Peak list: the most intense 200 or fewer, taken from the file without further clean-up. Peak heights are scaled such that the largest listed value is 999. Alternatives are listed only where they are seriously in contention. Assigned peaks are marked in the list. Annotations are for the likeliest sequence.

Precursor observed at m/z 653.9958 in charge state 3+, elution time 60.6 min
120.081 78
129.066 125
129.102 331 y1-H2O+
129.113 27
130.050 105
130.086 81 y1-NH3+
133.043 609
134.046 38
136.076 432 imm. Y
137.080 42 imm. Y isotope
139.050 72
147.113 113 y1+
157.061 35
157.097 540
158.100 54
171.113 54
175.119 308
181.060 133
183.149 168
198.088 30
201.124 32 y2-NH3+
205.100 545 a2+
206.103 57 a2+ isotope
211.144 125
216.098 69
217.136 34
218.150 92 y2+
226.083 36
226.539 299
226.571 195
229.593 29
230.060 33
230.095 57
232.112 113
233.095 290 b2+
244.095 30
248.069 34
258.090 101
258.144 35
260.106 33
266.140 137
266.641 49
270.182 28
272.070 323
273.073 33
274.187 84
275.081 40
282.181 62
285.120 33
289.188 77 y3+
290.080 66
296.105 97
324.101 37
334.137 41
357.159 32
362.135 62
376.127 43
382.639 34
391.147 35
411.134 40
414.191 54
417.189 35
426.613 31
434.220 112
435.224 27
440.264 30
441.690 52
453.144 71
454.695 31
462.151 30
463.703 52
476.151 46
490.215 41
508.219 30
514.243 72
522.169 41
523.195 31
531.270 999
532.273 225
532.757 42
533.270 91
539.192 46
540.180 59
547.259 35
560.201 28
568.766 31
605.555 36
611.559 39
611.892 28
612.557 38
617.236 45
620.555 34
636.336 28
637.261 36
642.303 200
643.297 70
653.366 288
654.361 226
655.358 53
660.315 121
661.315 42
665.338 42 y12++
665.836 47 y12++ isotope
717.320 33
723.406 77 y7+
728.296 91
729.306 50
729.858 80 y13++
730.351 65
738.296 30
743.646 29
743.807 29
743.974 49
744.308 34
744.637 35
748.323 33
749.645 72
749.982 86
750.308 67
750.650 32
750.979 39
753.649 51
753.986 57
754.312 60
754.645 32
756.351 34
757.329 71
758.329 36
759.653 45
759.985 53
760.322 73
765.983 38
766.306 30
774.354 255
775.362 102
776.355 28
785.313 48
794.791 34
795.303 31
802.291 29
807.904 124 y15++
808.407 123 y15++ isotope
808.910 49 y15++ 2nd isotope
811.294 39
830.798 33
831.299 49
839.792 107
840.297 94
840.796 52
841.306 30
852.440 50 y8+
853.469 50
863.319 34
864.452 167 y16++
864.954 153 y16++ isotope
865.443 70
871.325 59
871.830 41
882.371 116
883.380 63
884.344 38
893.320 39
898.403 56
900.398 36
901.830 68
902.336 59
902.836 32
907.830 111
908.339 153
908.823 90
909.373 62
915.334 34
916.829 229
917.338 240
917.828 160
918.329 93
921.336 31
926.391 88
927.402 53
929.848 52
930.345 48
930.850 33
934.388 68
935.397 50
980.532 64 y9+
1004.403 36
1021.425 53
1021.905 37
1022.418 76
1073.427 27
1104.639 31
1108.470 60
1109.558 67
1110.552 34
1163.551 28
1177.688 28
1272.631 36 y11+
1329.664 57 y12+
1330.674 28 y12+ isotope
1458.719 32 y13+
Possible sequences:
1. TMLGVEGYEKEGTYLAAK	99%
Formula: C87H138N20O29S
Calculated mass: 1958.9659 Da
Matched intensity: 19%
Backbone bonds with an ion: 11 of 17
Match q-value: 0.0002
Source protein: Phosphoenolpyruvate carboxykinase (Ferpe_0968, H9UC35)
Precursor neutral mass: 1958.966 Da
Order not fixed by the main ion series: T1-M2, G4-V5, Y8-E9, G12-L15

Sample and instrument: Sample organism: Fervidobacterium pennivorans DSM 9078. The sample: strain: DSM 9078; genome: CP003260. Proteins were cut into peptides with trypsin. MS/MS acquired on Orbitrap Exploris 480.